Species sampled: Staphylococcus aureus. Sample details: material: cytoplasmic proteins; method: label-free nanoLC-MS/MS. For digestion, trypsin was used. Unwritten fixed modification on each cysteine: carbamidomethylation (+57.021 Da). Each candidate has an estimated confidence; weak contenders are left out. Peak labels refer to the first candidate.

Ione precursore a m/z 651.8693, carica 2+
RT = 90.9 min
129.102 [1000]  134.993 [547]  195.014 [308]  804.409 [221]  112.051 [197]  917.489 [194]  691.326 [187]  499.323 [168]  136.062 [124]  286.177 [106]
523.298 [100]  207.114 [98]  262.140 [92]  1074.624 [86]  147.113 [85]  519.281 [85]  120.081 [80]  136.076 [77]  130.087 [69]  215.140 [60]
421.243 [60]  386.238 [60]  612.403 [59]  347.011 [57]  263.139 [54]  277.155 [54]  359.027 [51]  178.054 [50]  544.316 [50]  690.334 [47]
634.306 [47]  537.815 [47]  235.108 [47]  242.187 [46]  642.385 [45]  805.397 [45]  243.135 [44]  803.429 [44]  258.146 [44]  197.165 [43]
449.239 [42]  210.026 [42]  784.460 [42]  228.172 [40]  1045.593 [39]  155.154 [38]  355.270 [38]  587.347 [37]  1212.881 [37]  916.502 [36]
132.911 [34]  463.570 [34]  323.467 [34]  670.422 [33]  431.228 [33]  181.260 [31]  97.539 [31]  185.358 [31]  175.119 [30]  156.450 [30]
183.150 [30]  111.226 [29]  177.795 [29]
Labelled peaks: 129.102 (y1-H2O); 130.087 (y1-NH3); 147.113 (y1); 258.146 (b3); 262.140 (y2); 355.270 (IKI internal); 386.238 (b4); 421.243 (b9²⁺); 499.323 (b5); 519.281 (y5); 523.298 (y10²⁺); 612.403 (b6); 634.306 (y6); 691.326 (y7); 784.460 (b8); 804.409 (y8); 917.489 (y9); 1045.593 (y10)
Rank 1: SGIKILGN(+0.98)GSLDK
P(correct): 99%
Other candidates: none found
Elemental formula: C56H99N15O20
Calculated monoisotopic mass: 1301.7191 Da
Mass error: +3.8 ppm
Intensity explained: 46%
Protein's organism: Staphylococcus aureus
Precursor neutral mass: 1301.724 Da
Stretches of unproven order: S1-I3, S10-L11